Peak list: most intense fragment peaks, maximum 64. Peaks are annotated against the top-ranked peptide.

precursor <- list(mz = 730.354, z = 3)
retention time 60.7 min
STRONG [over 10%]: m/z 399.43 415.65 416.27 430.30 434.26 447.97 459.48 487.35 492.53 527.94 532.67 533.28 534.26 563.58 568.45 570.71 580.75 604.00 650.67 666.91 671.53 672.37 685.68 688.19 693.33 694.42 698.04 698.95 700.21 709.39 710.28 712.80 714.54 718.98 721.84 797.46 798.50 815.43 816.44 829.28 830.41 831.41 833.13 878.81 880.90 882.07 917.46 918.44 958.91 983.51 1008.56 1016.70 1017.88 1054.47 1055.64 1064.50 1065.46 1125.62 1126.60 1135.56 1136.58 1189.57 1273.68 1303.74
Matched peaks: 434.26 -> y3+, 533.28 -> y4+, 693.33 -> y5+, 830.41 -> y6+, 917.46 -> y7+, 1064.50 -> y8+, 1135.56 -> y9+, 604.00 -> y10++, 688.19 -> y12++, 880.90 -> y17++, 430.30 -> b2+, 487.35 -> b3+, 815.43 -> b7+, 983.51 -> b9+, 492.53 -> b9++, 1054.47 -> b10+, 527.94 -> b10++, 1125.62 -> b11+, 563.58 -> b11++, 829.28 -> b15++, 958.91 -> b17++, 416.27 -> y3-H2O+, 1189.57 -> y10-NH3+, 797.46 -> b7-H2O+, 568.45 -> y9++ or y16+++, 671.53 -> b13-H2O++ or b5+, 534.26 -> y4+ isotope, 798.50 -> b7-H2O+ isotope, 816.44 -> b7+ isotope
Candidate: (tmt)-AEGPSGSPAAAFSHC(cam)VC(cam)VR (99%)
PTMs: a TMT 6/10/11-plex tag on the N-terminus, carbamidomethylation on C15 and carbamidomethylation on C17
Elemental formula: C89[13C]4H146N27[15N]O29S2
Matched intensity: 55%
Bonds covered: 12 of 18
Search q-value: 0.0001
Protein: BLOC-2 complex member HPS6 (HPS6, Q86YV9)
Organism: Homo sapiens
Order not fixed by the main ion series: A1-E2, P4-S7, P8-A9, V18-R19

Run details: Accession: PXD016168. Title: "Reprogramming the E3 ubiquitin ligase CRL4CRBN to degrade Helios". Sample: Homo sapiens. Sample conditions: run type: fraction series; strain: Jurkat; material: cells; health: T-cell acute lymphoblastic leukemia cell line; time: 4 hours; tmt channels: vehicle (DMSO) x3, ALV1 1 µM, ALV2 1 µM; fraction: 8. The digestion used trypsin. The peptide ions were fragmented by CID; the mass spectrometer was Orbitrap Fusion Lumos. Expect fragment mass errors of up to 0.5 m/z.